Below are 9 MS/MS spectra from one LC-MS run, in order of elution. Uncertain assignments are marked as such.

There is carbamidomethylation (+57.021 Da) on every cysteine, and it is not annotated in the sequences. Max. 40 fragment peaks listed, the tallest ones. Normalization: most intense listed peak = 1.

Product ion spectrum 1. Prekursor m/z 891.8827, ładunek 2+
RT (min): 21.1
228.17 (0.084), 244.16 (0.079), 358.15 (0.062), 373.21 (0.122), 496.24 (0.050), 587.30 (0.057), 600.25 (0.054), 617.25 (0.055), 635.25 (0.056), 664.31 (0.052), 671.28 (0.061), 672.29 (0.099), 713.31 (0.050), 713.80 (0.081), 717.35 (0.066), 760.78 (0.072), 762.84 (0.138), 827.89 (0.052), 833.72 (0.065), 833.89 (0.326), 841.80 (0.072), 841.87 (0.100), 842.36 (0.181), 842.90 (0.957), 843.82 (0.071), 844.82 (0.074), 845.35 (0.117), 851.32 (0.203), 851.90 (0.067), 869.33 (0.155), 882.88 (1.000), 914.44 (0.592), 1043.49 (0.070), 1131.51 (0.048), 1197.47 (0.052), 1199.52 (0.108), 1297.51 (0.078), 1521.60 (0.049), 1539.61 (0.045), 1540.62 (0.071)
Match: EEVKS(ph)SEPTEDVEPK (0.95) or EEVKSS(ph)EPTEDVEPK (0.05)
Precursor mass error: -5.6 ppm | Intensity explained: 70% | Precursor neutral mass: 1781.751 Da | Peptide ends: one end was not made by the enzyme
Assignments, taking the likeliest candidate:
y2 244.16
y3 373.21
y5 587.30
y8 914.44
y9 1043.49
y11 1297.51
y12^2 713.31
y13^2 762.84
b3 358.15
b7 869.33
b13 1539.61
y11-98 1199.52
y12-98^2 664.31
b5-18 635.25
b7-18 851.32
b13-18 1521.60
p-98^2 842.90
p-18^2 882.88
VK internal 228.17
b13 M+1 1540.62

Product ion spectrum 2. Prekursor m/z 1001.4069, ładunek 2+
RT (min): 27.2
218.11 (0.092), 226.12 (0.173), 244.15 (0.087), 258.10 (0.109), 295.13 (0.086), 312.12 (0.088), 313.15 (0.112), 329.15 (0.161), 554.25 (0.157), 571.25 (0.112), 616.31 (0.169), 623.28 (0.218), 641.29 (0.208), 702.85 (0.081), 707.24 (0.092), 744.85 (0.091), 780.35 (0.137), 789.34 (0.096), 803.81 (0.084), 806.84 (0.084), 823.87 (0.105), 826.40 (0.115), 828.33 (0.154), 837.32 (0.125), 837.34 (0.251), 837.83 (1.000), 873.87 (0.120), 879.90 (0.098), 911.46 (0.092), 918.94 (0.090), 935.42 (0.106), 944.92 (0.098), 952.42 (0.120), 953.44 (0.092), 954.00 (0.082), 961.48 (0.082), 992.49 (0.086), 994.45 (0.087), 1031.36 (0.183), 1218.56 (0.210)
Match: EGAAPQSPSFSGSEDSGS(ph)PK (0.25) or EGAAPQS(ph)PSFSGSEDSGSPK (0.10) or EGAAPQSPSFSGSEDS(ph)GSPK (0.05) or another sequence or form (0.60)
Precursor neutral mass: 2000.799 Da
Assignments, taking the likeliest candidate:
y16^2 837.34
b3 258.10
b4 329.15
b6 554.25
b7 641.29
y16-18^2 828.33
y17-98^2 823.87
b7-18 623.28
p-98^2 952.42

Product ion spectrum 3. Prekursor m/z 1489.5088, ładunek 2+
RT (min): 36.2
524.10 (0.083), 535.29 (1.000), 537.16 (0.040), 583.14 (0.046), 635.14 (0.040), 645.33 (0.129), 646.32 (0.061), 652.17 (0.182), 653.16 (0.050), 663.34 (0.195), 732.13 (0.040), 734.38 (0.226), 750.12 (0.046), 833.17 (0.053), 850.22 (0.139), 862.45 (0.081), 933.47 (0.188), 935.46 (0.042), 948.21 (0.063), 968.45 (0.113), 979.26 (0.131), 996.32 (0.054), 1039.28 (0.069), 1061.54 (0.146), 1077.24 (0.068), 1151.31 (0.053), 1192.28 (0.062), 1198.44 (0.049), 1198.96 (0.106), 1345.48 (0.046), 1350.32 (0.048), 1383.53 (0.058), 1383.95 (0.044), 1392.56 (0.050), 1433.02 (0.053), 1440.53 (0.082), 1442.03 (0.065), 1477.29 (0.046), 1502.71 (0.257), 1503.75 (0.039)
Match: S(ph)GDS(ph)DQT(ph)DEDGEPGSEAQAQAQPFGSK (0.90)
Precursor mass error: -6.1 ppm | Intensity explained: 68% | Precursor neutral mass: 2977.003 Da
Assignments:
y5 535.29
y6 663.34
y7 734.38
y8 862.45
y9 933.47
y10 1061.54
y15 1502.71
b6 750.12
y6-18 645.33
y6-17 646.32
b5-98 524.10
b6-98 652.17
b6-18 732.13
b7-98 833.17
b8-98 948.21
b9-98 1077.24
b10-98 1192.28
p-98^2 1440.53

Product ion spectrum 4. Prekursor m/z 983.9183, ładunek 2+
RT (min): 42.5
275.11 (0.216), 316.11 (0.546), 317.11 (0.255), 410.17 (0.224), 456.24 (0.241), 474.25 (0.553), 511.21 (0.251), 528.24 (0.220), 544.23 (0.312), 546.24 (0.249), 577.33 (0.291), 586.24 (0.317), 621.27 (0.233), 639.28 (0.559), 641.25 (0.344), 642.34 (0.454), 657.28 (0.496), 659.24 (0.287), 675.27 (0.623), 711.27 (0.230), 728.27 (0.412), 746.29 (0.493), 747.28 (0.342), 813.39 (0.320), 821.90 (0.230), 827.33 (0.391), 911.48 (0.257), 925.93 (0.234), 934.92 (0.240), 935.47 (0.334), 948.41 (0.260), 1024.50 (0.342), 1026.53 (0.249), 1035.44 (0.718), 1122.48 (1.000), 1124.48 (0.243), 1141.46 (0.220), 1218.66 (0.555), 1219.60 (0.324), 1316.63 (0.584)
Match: EDALDDSVSSSSVHAS(ph)PLA (0.85) or another sequence or form (0.15)
Precursor mass error: +0.8 ppm | Intensity explained: 44% | Precursor neutral mass: 1965.822 Da | Peptide ends: one end was not made by the enzyme
Assignments:
y6 675.27
y9 948.41
y10 1035.44
y11 1122.48
b3 316.11
b5 544.23
b6 659.24
b7 746.29
y6-18 657.28
y11-98 1024.50
b6-18 641.25
b7-18 728.27
b8-18 827.33
p-98^2 934.92

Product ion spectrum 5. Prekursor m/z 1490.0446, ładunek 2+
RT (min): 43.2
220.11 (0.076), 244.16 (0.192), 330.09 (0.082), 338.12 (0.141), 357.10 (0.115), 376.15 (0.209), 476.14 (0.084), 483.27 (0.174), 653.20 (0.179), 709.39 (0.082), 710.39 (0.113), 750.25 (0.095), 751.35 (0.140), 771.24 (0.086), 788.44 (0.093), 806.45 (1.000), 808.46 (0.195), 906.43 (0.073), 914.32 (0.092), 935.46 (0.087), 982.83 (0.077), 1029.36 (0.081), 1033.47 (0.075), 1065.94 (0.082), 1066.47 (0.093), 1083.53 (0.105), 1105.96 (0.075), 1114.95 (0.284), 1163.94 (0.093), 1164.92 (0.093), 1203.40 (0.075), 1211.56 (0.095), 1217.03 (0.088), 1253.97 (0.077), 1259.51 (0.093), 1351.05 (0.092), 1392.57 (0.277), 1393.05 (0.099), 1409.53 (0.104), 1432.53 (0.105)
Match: DGDSYDPYDFS(ph)DT(ph)EEEM(ox)PQVHTPK isolated at M+1 (0.45) or DGDSYDPY(ph)DFS(ph)DTEEEM(ox)PQVHTPK isolated at M+1 (0.20) or DGDSYDPY(ph)DFSDT(ph)EEEM(ox)PQVHTPK isolated at M+1 (0.10) or DGDSYDPYDFS(ph)DTEEEM(ox)PQVHT(ph)PK isolated at M+1 (0.05) or another sequence or form (0.20)
Precursor neutral mass: 2978.075 Da (M+1 peak)
Assignments, taking the likeliest candidate:
y2 244.16
y6 709.39
y7 806.45
y10 1211.56
b6 653.20
b7 750.25
y7-18 788.44
y8-18 935.46
b4-18 357.10
y6 M+1 710.39

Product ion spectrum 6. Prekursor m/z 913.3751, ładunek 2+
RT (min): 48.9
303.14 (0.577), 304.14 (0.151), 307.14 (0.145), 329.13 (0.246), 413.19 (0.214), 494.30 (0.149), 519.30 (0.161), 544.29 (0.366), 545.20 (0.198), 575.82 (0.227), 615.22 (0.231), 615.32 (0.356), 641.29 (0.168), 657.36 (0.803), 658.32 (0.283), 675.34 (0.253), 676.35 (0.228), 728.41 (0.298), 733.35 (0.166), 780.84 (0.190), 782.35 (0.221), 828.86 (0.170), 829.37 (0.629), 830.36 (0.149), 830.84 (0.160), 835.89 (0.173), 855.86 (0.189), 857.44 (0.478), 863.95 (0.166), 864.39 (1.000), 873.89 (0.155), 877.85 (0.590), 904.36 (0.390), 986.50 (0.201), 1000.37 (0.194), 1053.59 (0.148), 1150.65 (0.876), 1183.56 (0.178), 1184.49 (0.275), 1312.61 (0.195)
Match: APCSES(ph)QEELALQHF (0.98)
Precursor mass error: -1.8 ppm | Intensity explained: 51% | Precursor neutral mass: 1824.736 Da | Peptide ends: one end was not made by the enzyme
Assignments:
y2 303.14
y4 544.29
y5 615.32
y6 728.41
y7 857.44
y8 986.50
y10^2 641.29
y14^2 877.85
b3 329.13
b5 545.20
b14^2 830.84
y10-98 1183.56
y11-98 1312.61
y14-98^2 828.86
b9-98 1000.37
b11-98 1184.49
p-98^2 864.39
p-18^2 904.36

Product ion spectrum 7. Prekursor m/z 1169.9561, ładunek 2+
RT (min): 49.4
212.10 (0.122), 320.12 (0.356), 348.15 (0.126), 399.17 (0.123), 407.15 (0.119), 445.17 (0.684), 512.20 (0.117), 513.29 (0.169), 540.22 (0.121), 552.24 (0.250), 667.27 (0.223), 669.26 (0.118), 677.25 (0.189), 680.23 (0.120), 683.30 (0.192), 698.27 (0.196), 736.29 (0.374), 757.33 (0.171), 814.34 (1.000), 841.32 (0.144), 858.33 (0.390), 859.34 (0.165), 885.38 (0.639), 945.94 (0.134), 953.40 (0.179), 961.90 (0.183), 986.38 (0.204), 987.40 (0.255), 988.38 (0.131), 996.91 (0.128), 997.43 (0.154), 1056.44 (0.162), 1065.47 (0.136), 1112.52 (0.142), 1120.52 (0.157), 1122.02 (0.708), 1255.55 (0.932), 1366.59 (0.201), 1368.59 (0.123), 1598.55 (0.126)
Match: SYS(ph)PYDYQPCLAGPNQDFH (0.50) or S(ph)YSPYDYQPCLAGPNQDFH (0.40)
Precursor neutral mass: 2337.898 Da
Assignments, taking the likeliest candidate:
y6 757.33
y7 814.34
y8 885.38
y11 1255.55
y12-17 1366.59
y12-18^2 683.30
b3-98 320.12
b7-98 858.33
b8-98 986.38
PN internal 212.10
DYQ internal 407.15
PYDYQ internal 667.27

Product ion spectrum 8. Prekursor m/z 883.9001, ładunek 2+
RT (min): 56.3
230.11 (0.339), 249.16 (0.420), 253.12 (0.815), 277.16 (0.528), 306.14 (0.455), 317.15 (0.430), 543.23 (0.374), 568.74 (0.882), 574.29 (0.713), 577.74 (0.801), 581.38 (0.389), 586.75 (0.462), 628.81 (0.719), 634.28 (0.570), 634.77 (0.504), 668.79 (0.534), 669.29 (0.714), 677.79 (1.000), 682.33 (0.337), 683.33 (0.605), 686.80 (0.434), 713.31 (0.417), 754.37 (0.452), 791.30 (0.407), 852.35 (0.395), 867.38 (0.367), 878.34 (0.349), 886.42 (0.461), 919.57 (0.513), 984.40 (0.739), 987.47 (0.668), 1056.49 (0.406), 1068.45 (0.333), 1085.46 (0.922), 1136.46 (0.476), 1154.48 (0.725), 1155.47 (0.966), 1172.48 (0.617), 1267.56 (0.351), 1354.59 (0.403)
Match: IYIDS(ph)PTNTSISAASF (0.80) or another sequence or form (0.20)
Precursor neutral mass: 1765.786 Da
Assignments:
y2 253.12
y7 682.33
b2 277.16
b8 984.40
b9 1085.46
b10 1172.48
y3-18 306.14
b5-98 574.29
b7-18 852.35
b8-98 886.42
b9-98 987.47
b10-18 1154.48
b10-17 1155.47
b11-18 1267.56
b12-18 1354.59
a2 249.16
SAA internal 230.11
TNT internal 317.15

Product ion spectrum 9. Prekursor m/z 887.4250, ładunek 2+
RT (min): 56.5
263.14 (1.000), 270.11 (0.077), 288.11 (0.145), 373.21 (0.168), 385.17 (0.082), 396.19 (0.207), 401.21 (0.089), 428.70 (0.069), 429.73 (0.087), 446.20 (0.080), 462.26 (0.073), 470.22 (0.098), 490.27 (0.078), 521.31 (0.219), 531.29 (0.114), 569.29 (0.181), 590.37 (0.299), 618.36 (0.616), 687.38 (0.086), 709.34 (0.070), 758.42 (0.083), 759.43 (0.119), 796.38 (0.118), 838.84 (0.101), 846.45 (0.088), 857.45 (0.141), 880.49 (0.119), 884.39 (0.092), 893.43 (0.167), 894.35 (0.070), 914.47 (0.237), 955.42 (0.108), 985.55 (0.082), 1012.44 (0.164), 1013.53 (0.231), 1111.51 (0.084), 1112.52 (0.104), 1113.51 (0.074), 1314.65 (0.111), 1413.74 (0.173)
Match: ATDIPASAS(ph)PPPVAGVPF (0.80) or ATDIPAS(ph)ASPPPVAGVPF (0.05)
Precursor neutral mass: 1772.835 Da
Assignments, taking the likeliest candidate:
y2 263.14
y5 490.27
y9 880.49
b4 401.21
b6 569.29
b9 894.35
b3-18 270.11
b8-18 709.34
b9-98 796.38
b10-98 893.43
b15-98 1314.65
b16-98 1413.74
a4 373.21
PPVAGV internal 521.31

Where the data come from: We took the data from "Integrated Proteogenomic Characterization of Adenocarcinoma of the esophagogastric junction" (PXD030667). The sample was prepared from Homo sapiens. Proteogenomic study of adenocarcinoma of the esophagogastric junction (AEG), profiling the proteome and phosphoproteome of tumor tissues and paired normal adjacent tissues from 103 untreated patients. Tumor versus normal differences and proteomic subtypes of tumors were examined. The protease used was trypsin. Acquisition instrument: autoflex.